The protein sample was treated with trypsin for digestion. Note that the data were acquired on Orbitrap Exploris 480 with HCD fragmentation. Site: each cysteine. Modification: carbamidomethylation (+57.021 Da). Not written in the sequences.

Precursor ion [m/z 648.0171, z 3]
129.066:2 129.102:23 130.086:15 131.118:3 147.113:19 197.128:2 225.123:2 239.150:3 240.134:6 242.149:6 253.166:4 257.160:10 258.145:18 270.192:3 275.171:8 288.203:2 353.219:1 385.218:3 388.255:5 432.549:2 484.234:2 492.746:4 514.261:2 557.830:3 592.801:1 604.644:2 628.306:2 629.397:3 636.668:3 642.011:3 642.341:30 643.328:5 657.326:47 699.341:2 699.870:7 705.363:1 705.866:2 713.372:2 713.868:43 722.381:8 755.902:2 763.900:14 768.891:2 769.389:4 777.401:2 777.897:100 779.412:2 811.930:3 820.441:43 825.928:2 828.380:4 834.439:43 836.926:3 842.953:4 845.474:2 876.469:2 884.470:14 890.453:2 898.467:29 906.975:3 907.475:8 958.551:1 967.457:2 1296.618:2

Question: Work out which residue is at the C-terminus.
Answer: Lysine (K)

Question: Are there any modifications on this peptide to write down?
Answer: No, nothing to report.

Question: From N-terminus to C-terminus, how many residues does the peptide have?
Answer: 16 residues.

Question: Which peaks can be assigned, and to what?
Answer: 147.113 -> y1 | 275.171 -> y2 | 388.255 -> y3 | 629.397 -> y5 | 845.474 -> y7 | 958.551 -> y8 | 557.830 -> y9 2+ | 779.412 -> y13 2+ | 836.926 -> y14 2+ | 270.192 -> b2 | 385.218 -> b3 | 514.261 -> b4 | 628.306 -> b5 | 699.341 -> b6 | 828.380 -> b7 | 492.746 -> b8 2+ | 592.801 -> b10 2+ | 657.326 -> b11 2+ | 713.868 -> b12 2+ | 777.897 -> b13 2+ | 834.439 -> b14 2+ | 898.467 -> b15 2+ | 129.102 -> y1-H2O | 130.086 -> y1-NH3 | 257.160 -> y2-H2O | 258.145 -> y2-NH3 | 253.166 -> b2-NH3 | 967.457 -> b8-NH3 | 484.234 -> b8-NH3 2+ | 1296.618 -> b11-NH3 | 768.891 -> b13-H2O 2+ | 769.389 -> b13-NH3 2+ | 825.928 -> b14-NH3 2+ | 642.011 -> parent-H2O 3+ | 642.341 -> parent-NH3 3+ | 242.149 -> internal-IQ

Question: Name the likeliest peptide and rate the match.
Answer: LRDENAERLSEIQLQK
Reliability: 0.99

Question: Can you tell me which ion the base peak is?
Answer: The identity of the m/z 777.897 peak is b13 2+: the first 13 residues (LRDENAERLSEIQ), charge 2+.

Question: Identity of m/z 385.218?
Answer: At m/z 385.218 the ion is b3, which denotes the first 3 residues (LRD), charge 1+.

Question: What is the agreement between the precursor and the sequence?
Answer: Error +0.8 ppm vs. calculated m/z 648.0166.

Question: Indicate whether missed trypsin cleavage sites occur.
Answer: 2 altogether: after R2 and R8.